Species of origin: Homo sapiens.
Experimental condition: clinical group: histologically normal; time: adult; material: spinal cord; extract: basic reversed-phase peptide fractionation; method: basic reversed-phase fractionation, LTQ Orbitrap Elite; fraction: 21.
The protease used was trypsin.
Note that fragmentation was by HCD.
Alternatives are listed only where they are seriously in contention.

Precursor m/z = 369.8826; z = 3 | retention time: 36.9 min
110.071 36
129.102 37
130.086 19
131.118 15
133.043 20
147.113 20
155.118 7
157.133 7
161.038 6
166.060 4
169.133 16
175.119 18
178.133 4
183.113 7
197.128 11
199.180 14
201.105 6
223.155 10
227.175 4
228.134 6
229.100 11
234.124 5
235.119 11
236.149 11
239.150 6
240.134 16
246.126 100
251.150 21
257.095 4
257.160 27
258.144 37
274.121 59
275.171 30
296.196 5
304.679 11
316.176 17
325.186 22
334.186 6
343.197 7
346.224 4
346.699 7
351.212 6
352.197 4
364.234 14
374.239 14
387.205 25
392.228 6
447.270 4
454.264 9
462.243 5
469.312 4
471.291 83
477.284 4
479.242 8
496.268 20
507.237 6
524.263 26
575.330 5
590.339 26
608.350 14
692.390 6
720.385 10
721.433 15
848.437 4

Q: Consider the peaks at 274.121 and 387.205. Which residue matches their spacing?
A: The separation is 113.084, consistent with leucine or isoleucine (L/I) at residue mass 113.084.

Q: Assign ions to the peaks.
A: 147.113 (y1+), 275.171 (y2+), 374.239 (y3+), 471.291 (y4+), 236.149 (y4++), 608.350 (y5+), 304.679 (y5++), 721.433 (y6+), 274.121 (b2+), 387.205 (b3+), 129.102 (y1-H2O+), 130.086 (y1-NH3+), 257.160 (y2-H2O+), 258.144 (y2-NH3+), 454.264 (y4-NH3+), 246.126 (a2+), 169.133 (internal-PV-CO), 197.128 (internal-PV), 199.180 (internal-LL-CO), 223.155 (internal-LH-CO), 227.175 (internal-LL), 228.134 (internal-VQ), 235.119 (internal-HP), 251.150 (internal-LH), 325.186 (internal-PVQ), 334.186 (internal-HPV), 364.234 (internal-LLH), 447.270 (internal-LHPV), 462.243 (internal-HPVQ), 524.263 (internal-C[Carbamidomethyl]LLH), 110.071 (imm(H)), 133.043 (imm(C(cam)))

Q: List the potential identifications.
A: IC[Carbamidomethyl]LLHPVQK
How sure: 99%

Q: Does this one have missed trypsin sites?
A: Zero missed sites.

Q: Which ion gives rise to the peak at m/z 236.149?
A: m/z 236.149 is identified as y4++, representing the last 4 residues (PVQK), charge 2+.

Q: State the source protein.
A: Endothelin receptor type B (EDNRB, P24530), residues 254 to 262.